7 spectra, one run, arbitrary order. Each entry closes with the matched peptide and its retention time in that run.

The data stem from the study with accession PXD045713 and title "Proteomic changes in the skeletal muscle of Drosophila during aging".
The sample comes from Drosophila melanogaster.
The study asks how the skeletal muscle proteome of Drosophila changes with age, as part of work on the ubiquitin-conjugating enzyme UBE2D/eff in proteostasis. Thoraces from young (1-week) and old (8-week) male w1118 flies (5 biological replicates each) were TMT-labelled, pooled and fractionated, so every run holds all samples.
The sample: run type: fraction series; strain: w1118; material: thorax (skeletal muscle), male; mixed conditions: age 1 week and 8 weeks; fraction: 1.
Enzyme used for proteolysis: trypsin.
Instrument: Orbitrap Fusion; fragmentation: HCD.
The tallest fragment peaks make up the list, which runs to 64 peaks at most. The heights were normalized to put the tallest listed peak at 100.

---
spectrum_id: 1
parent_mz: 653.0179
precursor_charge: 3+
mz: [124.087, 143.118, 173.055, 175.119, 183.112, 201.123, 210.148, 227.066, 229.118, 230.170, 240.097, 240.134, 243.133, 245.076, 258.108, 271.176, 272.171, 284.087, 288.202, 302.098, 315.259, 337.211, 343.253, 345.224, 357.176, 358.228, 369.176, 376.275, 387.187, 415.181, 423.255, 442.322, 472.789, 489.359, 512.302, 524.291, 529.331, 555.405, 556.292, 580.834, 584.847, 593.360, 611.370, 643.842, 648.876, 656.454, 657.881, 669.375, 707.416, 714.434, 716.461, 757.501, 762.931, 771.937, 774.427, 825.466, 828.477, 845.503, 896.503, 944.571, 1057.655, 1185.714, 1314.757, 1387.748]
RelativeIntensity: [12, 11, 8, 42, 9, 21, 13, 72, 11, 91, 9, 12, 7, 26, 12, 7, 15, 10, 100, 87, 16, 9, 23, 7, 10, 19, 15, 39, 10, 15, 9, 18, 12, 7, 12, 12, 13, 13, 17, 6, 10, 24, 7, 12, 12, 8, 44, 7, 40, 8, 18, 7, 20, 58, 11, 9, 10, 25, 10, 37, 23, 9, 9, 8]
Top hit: (ac)-SDGIEVEQLVESK(tmt)PR - 0.99
Fragment matches:
| m/z | ion |
|---|---|
| 173.06 | DG internal |
| 175.12 | y(1) |
| 201.12 | EV-CO internal |
| 227.07 | b(2)-H2O |
| 229.12 | EV internal |
| 230.17 | cleaved tag |
| 240.10 | EQ-H2O internal |
| 243.13 | IE internal |
| 245.08 | b(2) |
| 258.11 | EQ internal |
| 272.17 | y(2) |
| 284.09 | b(3)-H2O |
| 302.10 | b(3) |
| 357.18 | VEQ internal |
| 387.19 | a(4) |
| 415.18 | b(4) |
| 423.26 | y(5)^2 |
| 472.79 | y(6)^2 |
| 529.33 | y(7)^2 |
| 584.85 | y(8)-NH3^2 |
| 593.36 | y(8)^2 |
| 648.88 | y(9)-H2O^2 |
| 657.88 | y(9)^2 |
| 707.42 | y(10)^2 |
| 716.46 | y(4) |
| 762.93 | y(11)-H2O^2 |
| 771.94 | y(11)^2 |
| 828.48 | y(12)^2 |
| 845.50 | y(5) |
| 944.57 | y(6) |
| 1057.66 | y(7) |
| 1185.71 | y(8) |
| 1314.76 | y(9) |
Recorded at 83.2 min

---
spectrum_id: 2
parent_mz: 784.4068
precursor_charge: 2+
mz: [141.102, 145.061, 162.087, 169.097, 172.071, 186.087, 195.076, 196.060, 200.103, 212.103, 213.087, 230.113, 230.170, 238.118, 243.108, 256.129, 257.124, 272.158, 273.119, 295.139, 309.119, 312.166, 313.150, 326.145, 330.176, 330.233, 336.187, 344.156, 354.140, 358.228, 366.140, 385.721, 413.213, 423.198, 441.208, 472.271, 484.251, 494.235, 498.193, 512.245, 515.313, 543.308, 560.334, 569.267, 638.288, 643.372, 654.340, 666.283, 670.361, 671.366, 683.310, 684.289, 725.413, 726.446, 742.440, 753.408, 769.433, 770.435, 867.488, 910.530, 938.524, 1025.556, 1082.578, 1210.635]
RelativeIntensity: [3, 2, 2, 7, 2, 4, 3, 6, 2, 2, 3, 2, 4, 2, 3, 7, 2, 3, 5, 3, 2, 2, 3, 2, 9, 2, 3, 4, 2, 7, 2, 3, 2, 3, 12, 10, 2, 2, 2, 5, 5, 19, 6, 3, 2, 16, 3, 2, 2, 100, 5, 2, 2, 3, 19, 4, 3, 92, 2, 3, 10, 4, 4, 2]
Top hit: (tmt)-QNAQVPASGQAGNP - 0.99
Fragment matches:
| m/z | ion |
|---|---|
| 141.10 | PA-CO internal |
| 145.06 | SG internal |
| 169.10 | PA internal |
| 172.07 | GN internal |
| 186.09 | NA internal |
| 200.10 | AQ internal |
| 212.10 | y(2)-H2O |
| 213.09 | y(2)-NH3 |
| 230.11 | y(2) |
| 230.17 | cleaved tag |
| 238.12 | PAS-H2O internal |
| 243.11 | AGN internal |
| 256.13 | PAS internal |
| 257.12 | GQA internal |
| 273.12 | SGQ internal |
| 313.15 | PASG internal |
| 330.23 | a(1) |
| 344.16 | ASGQ internal |
| 358.23 | b(1) |
| 413.21 | NAQV internal |
| 441.21 | PASGQ internal |
| 472.27 | b(2) |
| 512.25 | PASGQA internal |
| 515.31 | a(3) |
| 543.31 | b(3) |
| 643.37 | a(4) |
| 654.34 | b(4)-NH3 |
| 671.37 | b(4) |
| 683.31 | y(8)-H2O |
| 684.29 | y(8)-NH3 |
| 742.44 | a(5) |
| 753.41 | b(5)-NH3 |
| 770.44 | b(5) |
| 867.49 | b(6) |
| 910.53 | a(7) |
| 938.52 | b(7) |
| 1025.56 | b(8) |
| 1082.58 | b(9) |
| 1210.64 | b(10) |
Recorded at 30.4 min

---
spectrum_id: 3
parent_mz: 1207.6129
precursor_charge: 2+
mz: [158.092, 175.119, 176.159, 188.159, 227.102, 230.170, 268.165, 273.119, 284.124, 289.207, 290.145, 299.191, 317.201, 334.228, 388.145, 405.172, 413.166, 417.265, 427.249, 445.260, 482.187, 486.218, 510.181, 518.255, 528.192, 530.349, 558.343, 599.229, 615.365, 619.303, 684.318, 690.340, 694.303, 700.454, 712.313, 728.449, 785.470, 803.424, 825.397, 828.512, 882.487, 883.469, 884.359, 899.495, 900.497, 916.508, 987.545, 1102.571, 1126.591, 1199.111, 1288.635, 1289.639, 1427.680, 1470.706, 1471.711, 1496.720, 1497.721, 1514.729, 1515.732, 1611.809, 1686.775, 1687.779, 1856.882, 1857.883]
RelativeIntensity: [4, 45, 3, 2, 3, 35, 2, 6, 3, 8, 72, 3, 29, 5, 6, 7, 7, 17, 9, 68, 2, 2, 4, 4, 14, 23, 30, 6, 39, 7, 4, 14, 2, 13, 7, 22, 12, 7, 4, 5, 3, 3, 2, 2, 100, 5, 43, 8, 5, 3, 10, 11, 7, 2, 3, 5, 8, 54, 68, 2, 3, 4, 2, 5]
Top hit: (tmt)-SQIGLGDPEGEDALIATIDDR - 0.99
Fragment matches:
| m/z | ion |
|---|---|
| 158.09 | y(1)-NH3 |
| 175.12 | y(1) |
| 227.10 | PE internal |
| 230.17 | cleaved tag |
| 273.12 | y(2)-NH3 |
| 284.12 | PEG internal |
| 289.21 | a(1) |
| 290.15 | y(2) |
| 317.20 | b(1) |
| 388.15 | y(3)-NH3 |
| 405.17 | y(3) |
| 413.17 | PEGE internal |
| 417.27 | a(2) |
| 427.25 | b(2)-H2O |
| 445.26 | b(2) |
| 518.26 | y(4) |
| 528.19 | PEGED internal |
| 530.35 | a(3) |
| 558.34 | b(3) |
| 599.23 | PEGEDA internal |
| 615.37 | b(4) |
| 619.30 | y(5) |
| 690.34 | y(6) |
| 700.45 | a(5) |
| 728.45 | b(5) |
| 785.47 | b(6) |
| 803.42 | y(7) |
| 882.49 | b(7)-H2O |
| 883.47 | b(7)-NH3 |
| 900.50 | b(7) |
| 916.51 | y(8) |
| 987.55 | y(9) |
| 1102.57 | y(10) |
| 1126.59 | b(9) |
| 1199.11 | precursor-NH3^2 |
| 1288.64 | y(12) |
| 1289.64 | y(12) isotope |
| 1427.68 | b(12) |
| 1496.72 | y(14)-H2O |
| 1497.72 | y(14)-H2O isotope |
| 1514.73 | y(14) |
| 1515.73 | y(14) isotope |
| 1611.81 | b(14) |
| 1686.78 | y(16) |
| 1687.78 | y(16) isotope |
| 1856.88 | y(18) |
| 1857.88 | y(18) isotope |
Recorded at 102.2 min

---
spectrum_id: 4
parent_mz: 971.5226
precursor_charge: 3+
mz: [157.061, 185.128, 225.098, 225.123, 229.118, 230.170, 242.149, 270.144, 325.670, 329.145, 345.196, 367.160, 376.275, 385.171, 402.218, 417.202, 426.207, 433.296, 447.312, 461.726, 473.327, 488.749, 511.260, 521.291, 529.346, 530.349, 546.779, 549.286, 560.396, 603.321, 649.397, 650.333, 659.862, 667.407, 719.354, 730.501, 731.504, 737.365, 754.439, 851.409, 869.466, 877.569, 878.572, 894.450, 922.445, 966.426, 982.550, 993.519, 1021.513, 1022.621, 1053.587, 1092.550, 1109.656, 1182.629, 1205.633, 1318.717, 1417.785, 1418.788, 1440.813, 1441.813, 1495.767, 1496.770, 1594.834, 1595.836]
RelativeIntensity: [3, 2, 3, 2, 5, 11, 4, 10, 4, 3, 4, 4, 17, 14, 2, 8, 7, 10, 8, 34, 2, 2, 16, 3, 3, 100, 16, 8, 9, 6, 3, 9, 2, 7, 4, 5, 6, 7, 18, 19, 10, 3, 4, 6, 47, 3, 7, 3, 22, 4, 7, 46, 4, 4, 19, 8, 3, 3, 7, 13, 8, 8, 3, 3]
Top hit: (tmt)-DGFTSNAVAILVGGAQEALDSHPGK(tmt) - 0.99
Fragment matches:
| m/z | ion |
|---|---|
| 185.13 | AI internal |
| 225.10 | SH internal |
| 229.12 | LD internal |
| 230.17 | cleaved tag |
| 242.15 | AVA internal |
| 329.15 | AQE internal |
| 345.20 | b(1) |
| 376.28 | y(1) |
| 402.22 | b(2) |
| 433.30 | y(2) |
| 521.29 | a(3) |
| 530.35 | y(3) |
| 549.29 | b(3) |
| 649.40 | y(4)-H2O |
| 650.33 | b(4) |
| 667.41 | y(4) |
| 719.35 | b(5)-H2O |
| 737.37 | b(5) |
| 754.44 | y(5) |
| 851.41 | b(6) |
| 869.47 | y(6) |
| 894.45 | a(7) |
| 922.45 | b(7) |
| 982.55 | y(7) |
| 993.52 | a(8) |
| 1021.51 | b(8) |
| 1053.59 | y(8) |
| 1092.55 | b(9) |
| 1182.63 | y(9) |
| 1205.63 | b(10) |
| 1318.72 | b(11) |
| 1417.79 | b(12) |
| 1418.79 | b(12) isotope |
| 1495.77 | y(13) |
| 1496.77 | y(13) isotope |
| 1594.83 | y(14) |
| 1595.84 | y(14) isotope |
Recorded at 138.1 min

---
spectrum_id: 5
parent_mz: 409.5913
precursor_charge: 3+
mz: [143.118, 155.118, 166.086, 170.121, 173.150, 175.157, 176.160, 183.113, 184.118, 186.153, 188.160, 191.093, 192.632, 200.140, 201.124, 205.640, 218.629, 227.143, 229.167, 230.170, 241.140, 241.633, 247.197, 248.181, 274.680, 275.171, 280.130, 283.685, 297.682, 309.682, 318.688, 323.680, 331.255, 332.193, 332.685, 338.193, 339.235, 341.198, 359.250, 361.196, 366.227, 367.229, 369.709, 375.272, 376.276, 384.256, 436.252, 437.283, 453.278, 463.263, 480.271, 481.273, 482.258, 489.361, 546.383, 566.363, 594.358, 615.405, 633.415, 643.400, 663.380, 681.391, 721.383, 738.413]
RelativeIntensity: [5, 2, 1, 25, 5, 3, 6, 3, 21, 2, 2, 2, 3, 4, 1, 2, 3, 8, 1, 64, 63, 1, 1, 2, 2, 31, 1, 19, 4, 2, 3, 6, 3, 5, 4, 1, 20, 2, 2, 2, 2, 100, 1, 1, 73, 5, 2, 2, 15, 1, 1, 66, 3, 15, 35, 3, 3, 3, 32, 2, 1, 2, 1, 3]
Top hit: (tmt)-HNLSGLK(tmt) - 0.99
Fragment matches:
| m/z | ion |
|---|---|
| 183.11 | LS-H2O internal |
| 184.12 | b(1)^2 |
| 201.12 | LS internal |
| 230.17 | cleaved tag |
| 241.14 | b(2)^2 |
| 297.68 | b(3)^2 |
| 332.19 | b(4)-H2O^2 |
| 332.69 | b(4)-NH3^2 |
| 339.24 | a(1) |
| 341.20 | b(4)^2 |
| 359.25 | y(1)-NH3 |
| 361.20 | b(5)-NH3^2 |
| 367.23 | b(1) |
| 369.71 | b(5)^2 |
| 376.28 | y(1) |
| 453.28 | a(2) |
| 463.26 | b(2)-H2O |
| 481.27 | b(2) |
| 489.36 | y(2) |
| 546.38 | y(3) |
| 566.36 | a(3) |
| 594.36 | b(3) |
| 615.41 | y(4)-H2O |
| 633.42 | y(4) |
| 663.38 | b(4)-H2O |
| 681.39 | b(4) |
| 721.38 | b(5)-NH3 |
| 738.41 | b(5) |
Recorded at 32.9 min

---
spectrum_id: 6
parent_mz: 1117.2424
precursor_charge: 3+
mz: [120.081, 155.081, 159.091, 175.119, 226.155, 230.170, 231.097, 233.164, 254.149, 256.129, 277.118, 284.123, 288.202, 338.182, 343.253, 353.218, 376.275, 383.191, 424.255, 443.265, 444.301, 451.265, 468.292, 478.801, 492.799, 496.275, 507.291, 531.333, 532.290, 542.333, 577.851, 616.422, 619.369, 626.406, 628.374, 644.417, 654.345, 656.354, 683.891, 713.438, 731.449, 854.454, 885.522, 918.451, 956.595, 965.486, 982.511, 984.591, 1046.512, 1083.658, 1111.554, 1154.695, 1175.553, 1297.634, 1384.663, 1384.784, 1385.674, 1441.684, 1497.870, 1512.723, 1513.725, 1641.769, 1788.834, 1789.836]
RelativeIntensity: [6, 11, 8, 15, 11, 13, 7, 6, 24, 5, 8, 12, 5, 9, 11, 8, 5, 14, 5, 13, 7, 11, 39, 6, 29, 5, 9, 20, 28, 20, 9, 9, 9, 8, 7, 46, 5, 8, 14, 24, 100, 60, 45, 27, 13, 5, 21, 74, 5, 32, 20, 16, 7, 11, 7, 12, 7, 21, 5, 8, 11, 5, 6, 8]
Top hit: (tmt)-ITSISPGVVATEIFEAGSWEQPTGMPM(ox)LR - 0.95
Fragment matches:
| m/z | ion |
|---|---|
| 120.08 | immonium F |
| 155.08 | PG internal |
| 159.09 | immonium W |
| 175.12 | y(1) |
| 230.17 | cleaved tag |
| 231.10 | TE internal |
| 254.15 | PGV internal |
| 256.13 | PTG internal |
| 277.12 | FE internal |
| 288.20 | y(2) |
| 343.25 | b(1) |
| 353.22 | PGVV internal |
| 424.26 | PGVVA internal |
| 444.30 | b(2) |
| 468.29 | y(4)-CH4SO |
| 531.33 | b(3) |
| 532.29 | y(4) |
| 616.42 | a(4) |
| 626.41 | b(4)-H2O |
| 644.42 | b(4) |
| 656.35 | y(6)-CH4SO |
| 713.44 | b(5)-H2O |
| 731.45 | b(5) |
| 854.45 | y(8)-CH4SO |
| 885.52 | b(7) |
| 918.45 | y(8) |
| 956.60 | a(8) |
| 982.51 | y(9)-CH4SO |
| 984.59 | b(8) |
| 1046.51 | y(9) |
| 1083.66 | b(9) |
| 1111.55 | precursor-NH3^3 |
| 1154.70 | b(10) |
| 1175.55 | y(10) |
| 1297.63 | y(11)-CH4SO |
| 1384.66 | y(12)-CH4SO |
| 1384.78 | b(12) |
| 1385.67 | y(12)-CH4SO isotope |
| 1441.68 | y(13)-CH4SO |
| 1497.87 | b(13) |
| 1512.72 | y(14)-CH4SO |
| 1513.73 | y(14)-CH4SO isotope |
| 1641.77 | y(15)-CH4SO |
| 1788.83 | y(16)-CH4SO |
| 1789.84 | y(16)-CH4SO isotope |
Recorded at 143.2 min

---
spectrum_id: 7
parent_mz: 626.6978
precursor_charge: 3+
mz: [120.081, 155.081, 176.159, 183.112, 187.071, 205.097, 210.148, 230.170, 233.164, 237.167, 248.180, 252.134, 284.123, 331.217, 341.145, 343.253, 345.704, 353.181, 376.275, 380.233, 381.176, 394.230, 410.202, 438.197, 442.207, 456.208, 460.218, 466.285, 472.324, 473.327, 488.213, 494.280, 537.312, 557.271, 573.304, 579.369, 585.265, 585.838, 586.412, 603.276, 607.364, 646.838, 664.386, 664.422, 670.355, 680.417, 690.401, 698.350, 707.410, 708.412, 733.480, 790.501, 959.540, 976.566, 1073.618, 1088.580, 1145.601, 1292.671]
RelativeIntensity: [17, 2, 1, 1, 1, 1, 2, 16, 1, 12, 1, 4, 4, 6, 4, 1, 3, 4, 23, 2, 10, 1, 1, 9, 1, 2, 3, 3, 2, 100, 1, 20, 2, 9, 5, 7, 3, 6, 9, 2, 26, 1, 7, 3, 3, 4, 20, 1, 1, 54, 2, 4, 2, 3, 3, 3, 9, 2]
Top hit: (tmt)-TYITPPGEGFLPK(tmt) - 0.99
Fragment matches:
| m/z | ion |
|---|---|
| 120.08 | immonium F |
| 155.08 | PG internal |
| 187.07 | GE internal |
| 205.10 | GF internal |
| 230.17 | cleaved tag |
| 237.17 | y(2)^2 |
| 252.13 | PPG internal |
| 284.12 | PGE internal |
| 331.22 | b(1) |
| 341.15 | PGEG internal |
| 353.18 | TPPG internal |
| 376.28 | y(1) |
| 381.18 | PPGE internal |
| 438.20 | PPGEG internal |
| 466.29 | a(2) |
| 473.33 | y(2) |
| 488.21 | PGEGF internal |
| 494.28 | b(2) |
| 537.31 | y(8)^2 |
| 579.37 | a(3) |
| 585.27 | PPGEGF internal |
| 585.84 | y(9)^2 |
| 586.41 | y(3) |
| 607.36 | b(3) |
| 680.42 | a(4) |
| 690.40 | b(4)-H2O |
| 708.41 | b(4) |
| 733.48 | y(4) |
| 790.50 | y(5) |
| 959.54 | b(7) |
| 976.57 | y(7) |
| 1073.62 | y(8) |
| 1088.58 | b(8) |
| 1145.60 | b(9) |
| 1292.67 | b(10) |
Recorded at 98.5 min